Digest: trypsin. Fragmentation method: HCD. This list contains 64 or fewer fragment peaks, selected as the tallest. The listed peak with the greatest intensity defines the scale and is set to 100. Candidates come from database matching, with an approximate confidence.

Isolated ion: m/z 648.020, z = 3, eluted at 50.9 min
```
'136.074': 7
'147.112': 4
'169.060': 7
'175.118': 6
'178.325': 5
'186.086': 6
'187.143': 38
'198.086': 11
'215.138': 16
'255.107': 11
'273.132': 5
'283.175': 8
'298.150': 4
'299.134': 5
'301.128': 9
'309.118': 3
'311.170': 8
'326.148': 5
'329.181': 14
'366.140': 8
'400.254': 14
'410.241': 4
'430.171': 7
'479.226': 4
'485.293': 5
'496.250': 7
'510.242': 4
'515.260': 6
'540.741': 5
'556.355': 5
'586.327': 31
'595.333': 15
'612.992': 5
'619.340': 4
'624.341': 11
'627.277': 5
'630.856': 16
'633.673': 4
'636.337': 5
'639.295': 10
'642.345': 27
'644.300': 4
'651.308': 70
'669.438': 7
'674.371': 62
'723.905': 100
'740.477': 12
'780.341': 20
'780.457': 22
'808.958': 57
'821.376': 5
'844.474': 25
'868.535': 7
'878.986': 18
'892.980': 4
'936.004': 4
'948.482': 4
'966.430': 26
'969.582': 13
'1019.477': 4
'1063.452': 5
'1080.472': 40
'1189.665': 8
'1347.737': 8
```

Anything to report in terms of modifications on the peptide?
Yes (dehydration on S3).

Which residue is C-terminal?
The residue is lysine (K).

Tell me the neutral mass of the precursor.
1941.038 Da = 3 × (m/z − 1.00728).

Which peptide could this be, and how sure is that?
ANS[-18.0106]AGIVSAGYTQALRPGVK
Conf.: 90%

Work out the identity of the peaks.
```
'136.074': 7 [imm. Y]
'147.112': 4 [y1]
'169.060': 7 [b2-NH3]
'175.118': 6 [?]
'178.325': 5 [?]
'186.086': 6 [b2]
'187.143': 38 [?]
'198.086': 11 [internal S[-18.0106]AG]
'215.138': 16 [?]
'255.107': 11 [b3]
'273.132': 5 [?]
'283.175': 8 [?]
'298.150': 4 [a4]
'299.134': 5 [?]
'301.128': 9 [?]
'309.118': 3 [b4-NH3]
'311.170': 8 [internal S[-18.0106]AGI]
'326.148': 5 [b4]
'329.181': 14 [?]
'366.140': 8 [b5-NH3]
'400.254': 14 [y4]
'410.241': 4 [?]
'430.171': 7 [?]
'479.226': 4 [b6-NH3]
'485.293': 5 [y9(2+)]
'496.250': 7 [b6]
'510.242': 4 [?]
'515.260': 6 [?]
'540.741': 5 [?]
'556.355': 5 [y5]
'586.327': 31 [y11-H2O(2+)]
'595.333': 15 [y11(2+)]
'612.992': 5 [?]
'619.340': 4 [?]
'624.341': 11 [y19(3+)]
'627.277': 5 [?]
'630.856': 16 [y12(2+)]
'633.673': 4 [?]
'636.337': 5 [?]
'639.295': 10 [?]
'642.345': 27 [parent-NH3(3+)]
'644.300': 4 [?]
'651.308': 70 [?]
'669.438': 7 [y6]
'674.371': 62 [y13(2+)]
'723.905': 100 [y14(2+)]
'740.477': 12 [y7]
'780.341': 20 [?]
'780.457': 22 [?]
'808.958': 57 [y16(2+)]
'821.376': 5 [?]
'844.474': 25 [y17(2+)]
'868.535': 7 [y8]
'878.986': 18 [y18(2+)]
'892.980': 4 [?]
'936.004': 4 [y19(2+)]
'948.482': 4 [?]
'966.430': 26 [?]
'969.582': 13 [y9]
'1019.477': 4 [?]
'1063.452': 5 [?]
'1080.472': 40 [?]
'1189.665': 8 [y11]
'1347.737': 8 [y13]
```